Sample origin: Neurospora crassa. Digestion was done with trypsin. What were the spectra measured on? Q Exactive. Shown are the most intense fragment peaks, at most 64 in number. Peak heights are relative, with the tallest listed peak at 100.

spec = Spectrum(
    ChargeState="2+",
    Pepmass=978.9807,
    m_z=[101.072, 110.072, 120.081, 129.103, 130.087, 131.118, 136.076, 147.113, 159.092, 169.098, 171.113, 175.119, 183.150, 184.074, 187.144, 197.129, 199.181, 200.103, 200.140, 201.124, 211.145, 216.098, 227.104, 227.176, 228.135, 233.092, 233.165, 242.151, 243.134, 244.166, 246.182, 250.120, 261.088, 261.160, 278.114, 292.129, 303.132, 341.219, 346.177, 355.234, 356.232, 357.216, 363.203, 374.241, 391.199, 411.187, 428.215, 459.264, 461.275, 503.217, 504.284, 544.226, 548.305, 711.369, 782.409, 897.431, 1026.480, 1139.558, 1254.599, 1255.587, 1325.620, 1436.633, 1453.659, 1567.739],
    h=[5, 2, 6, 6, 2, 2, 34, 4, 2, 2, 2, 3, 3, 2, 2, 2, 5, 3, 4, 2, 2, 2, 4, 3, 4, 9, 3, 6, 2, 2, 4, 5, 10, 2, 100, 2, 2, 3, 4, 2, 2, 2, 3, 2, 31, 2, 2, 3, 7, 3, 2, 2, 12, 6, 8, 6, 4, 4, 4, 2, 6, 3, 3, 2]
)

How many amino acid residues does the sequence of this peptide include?
It has 17 residues.

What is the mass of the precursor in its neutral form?
It is 1955.947 Da, since (m/z − 1.00728) × 2 gives that value.

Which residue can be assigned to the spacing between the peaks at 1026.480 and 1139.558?
A residue mass of 113.084, that of leucine or isoleucine (L/I), matches the observed gap of 113.078.

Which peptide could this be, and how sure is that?
YNIIQADLEDAYSSQVK [0.99]

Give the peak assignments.
101.072 [immonium Q], 129.103 [y1-H2O+], 130.087 [y1-NH3+], 136.076 [immonium Y], 147.113 [y1+], 199.181 [internal-II-CO], 200.103 [internal-QA], 200.140 [internal-NI-CO], 216.098 [internal-SQ], 227.176 [internal-II], 228.135 [internal-NI], 242.151 [internal-IQ], 243.134 [internal-LE], 246.182 [y2+], 250.120 [a2+], 261.088 [b2-NH3+], 278.114 [b2+], 303.132 [internal-SSQ], 341.219 [internal-NII], 355.234 [internal-IIQ], 356.232 [y3-H2O+], 357.216 [y3-NH3+], 363.203 [a3+], 374.241 [y3+], 391.199 [b3+], 428.215 [internal-IQAD], 461.275 [y4+], 504.284 [b4+], 548.305 [y5+], 711.369 [y6+], 782.409 [y7+], 897.431 [y8+], 1026.480 [y9+], 1139.558 [y10+], 1254.599 [y11+], 1325.620 [y12+]

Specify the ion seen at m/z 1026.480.
You are looking at y9+ at m/z 1026.480, which corresponds to the last 9 residues (EDAYSSQVK), charge 1+.